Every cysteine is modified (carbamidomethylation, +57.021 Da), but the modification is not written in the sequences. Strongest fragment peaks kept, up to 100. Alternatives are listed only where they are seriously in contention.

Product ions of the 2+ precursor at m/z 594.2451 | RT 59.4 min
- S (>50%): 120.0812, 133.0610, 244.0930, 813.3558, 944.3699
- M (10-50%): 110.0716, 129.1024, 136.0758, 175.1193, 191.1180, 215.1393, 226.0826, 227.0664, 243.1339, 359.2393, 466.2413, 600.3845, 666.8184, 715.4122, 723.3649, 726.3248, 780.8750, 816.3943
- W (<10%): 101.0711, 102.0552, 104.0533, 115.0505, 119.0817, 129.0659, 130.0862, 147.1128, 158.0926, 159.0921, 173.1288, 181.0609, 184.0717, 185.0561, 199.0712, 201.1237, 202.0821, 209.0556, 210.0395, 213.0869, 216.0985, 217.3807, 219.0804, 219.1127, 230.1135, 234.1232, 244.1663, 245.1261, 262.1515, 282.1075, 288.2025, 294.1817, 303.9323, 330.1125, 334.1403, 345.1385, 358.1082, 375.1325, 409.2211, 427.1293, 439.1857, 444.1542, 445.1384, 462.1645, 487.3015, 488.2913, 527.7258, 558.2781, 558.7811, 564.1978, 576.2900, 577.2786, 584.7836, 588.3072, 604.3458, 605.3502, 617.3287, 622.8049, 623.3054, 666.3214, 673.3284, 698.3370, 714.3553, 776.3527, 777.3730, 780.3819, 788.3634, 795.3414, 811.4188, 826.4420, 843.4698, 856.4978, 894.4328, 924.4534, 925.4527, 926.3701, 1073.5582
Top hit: DQMSMEGFSR [99%]
Modified residues: none
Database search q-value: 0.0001
Fragment annotation: 175.1193 y1+, 262.1515 y2+, 409.2211 y3+, 466.2413 y4+, 726.3248 y6+, 813.3558 y7+, 244.0930 b2+, 375.1325 b3+, 462.1645 b4+, 158.0926 y1-NH3+, 245.1261 y2-NH3+, 577.2786 y5-H2O+, 795.3414 y7-H2O+, 527.7258 y9-H2O++, 226.0826 b2-H2O+, 227.0664 b2-NH3+, 358.1082 b3-NH3+, 444.1542 b4-H2O+, 445.1384 b4-NH3+, 216.0985 a2+, 219.0804 int MS, 334.1403 int EGF, 101.0711 imm(Q), 102.0552 imm(E), 104.0533 imm(M), 120.0812 imm(F)

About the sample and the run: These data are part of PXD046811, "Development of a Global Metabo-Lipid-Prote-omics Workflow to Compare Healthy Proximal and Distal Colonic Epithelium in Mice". Taxon: Mus musculus. Cleaved with trypsin. Instrument = Q Exactive HF-X; fragmentation = HCD.